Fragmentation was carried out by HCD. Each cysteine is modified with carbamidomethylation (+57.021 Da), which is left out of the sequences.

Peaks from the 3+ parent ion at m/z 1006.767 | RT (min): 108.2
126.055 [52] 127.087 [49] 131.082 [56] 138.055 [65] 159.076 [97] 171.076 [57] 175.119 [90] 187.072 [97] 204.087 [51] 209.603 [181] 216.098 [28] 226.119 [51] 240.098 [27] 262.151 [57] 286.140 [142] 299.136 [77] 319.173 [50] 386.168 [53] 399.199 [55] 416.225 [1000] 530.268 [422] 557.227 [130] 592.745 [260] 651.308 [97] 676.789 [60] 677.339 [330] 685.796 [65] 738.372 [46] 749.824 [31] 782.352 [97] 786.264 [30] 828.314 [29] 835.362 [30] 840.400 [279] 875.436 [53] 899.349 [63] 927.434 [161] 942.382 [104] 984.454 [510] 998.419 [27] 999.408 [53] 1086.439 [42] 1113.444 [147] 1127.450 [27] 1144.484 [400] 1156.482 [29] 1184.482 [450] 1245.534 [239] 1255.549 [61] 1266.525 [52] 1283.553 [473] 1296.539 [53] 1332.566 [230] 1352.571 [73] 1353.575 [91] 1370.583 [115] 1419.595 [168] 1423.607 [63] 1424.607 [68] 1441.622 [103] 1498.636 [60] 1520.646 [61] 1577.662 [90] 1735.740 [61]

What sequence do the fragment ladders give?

The precursor ion at m/z 1006.767 carries charge 3+, so its neutral mass is 3017.279 Da.

y ladder (C-terminus first), start = water + proton (19.018):
y1 175.119: +156.101 = R
y2 262.151: +87.032 = S
y3 319.173: +57.022 = G
y4 416.225: +97.052 = P
y5 530.268: +114.043 = N
y6 677.339: +147.071 = F
y7 840.400: +163.061 = Y
y8 927.434: +87.034 = S
y9 984.454: +57.020 = G
y10 1144.484: +160.030 = C(+57.02)
y11 1245.534: +101.050 = T
y12 1332.566: +87.032 = S
y13 1419.595: +87.029 = S
y14 1520.646: +101.051 = T
y15 1577.662: +57.016 = G
y17 1735.740: +158.078 = a gap that fits A + S, or G + T (order open)
Delta mass, final y ion to intact peptide (MH+): 1282.55 = an open gap

b ladder, read from the N-terminal end, beginning with a proton (1.007):
b ion 187.072: +186.065 = a gap that fits W, or A + D, or E + G (order open)
b ion 286.140: +99.068 = V
b ion 651.308: +365.168 = an open gap
b ion 782.352: +131.044 = M
b ion 942.382: +160.030 = C(+57.02)
b ion 999.408: +57.026 = G
b ion 1113.444: +114.036 = N
b ion 1184.482: +71.038 = A
b ion 1283.553: +99.071 = V
b ion 1370.583: +87.030 = S
b ion 1441.622: +71.039 = A
b ion 1498.636: +57.014 = G

Partial sequence: [gap 186.065]V[gap 365.168]MCGNAVSAGTSSTCGSYFNPGSR.

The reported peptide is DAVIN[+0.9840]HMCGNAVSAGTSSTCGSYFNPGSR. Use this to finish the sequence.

- DA: calculated 186.064, observed 186.065
- IN[+0.9840]H: calculated 365.170, observed 365.168
Whole peptide: calculated 3017.270 Da, measured 3017.279.

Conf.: 99%
Interpreted peaks:
175.12 → y1
262.15 → y2
319.17 → y3
416.23 → y4
530.27 → y5
677.34 → y6
840.40 → y7
927.43 → y8
984.45 → y9
1144.48 → y10
1245.53 → y11
1332.57 → y12
1419.60 → y13
1520.65 → y14
1577.66 → y15
1735.74 → y17
187.07 → b2
286.14 → b3
651.31 → b6
782.35 → b7
942.38 → b8
999.41 → b9
1113.44 → b10
557.23 → b10++
1184.48 → b11
592.75 → b11++
1283.55 → b12
1370.58 → b13
685.80 → b13++
1441.62 → b14
1498.64 → b15
749.82 → b15++
399.20 → y4-NH3
1127.45 → y10-NH3
1266.53 → b12-NH3
1352.57 → b13-H2O
676.79 → b13-H2O++
1423.61 → b14-H2O
1424.61 → b14-NH3
159.08 → a2
1156.48 → a11
1255.55 → a12
216.10 → int(SAG)
1353.58 → b13-H2O iso1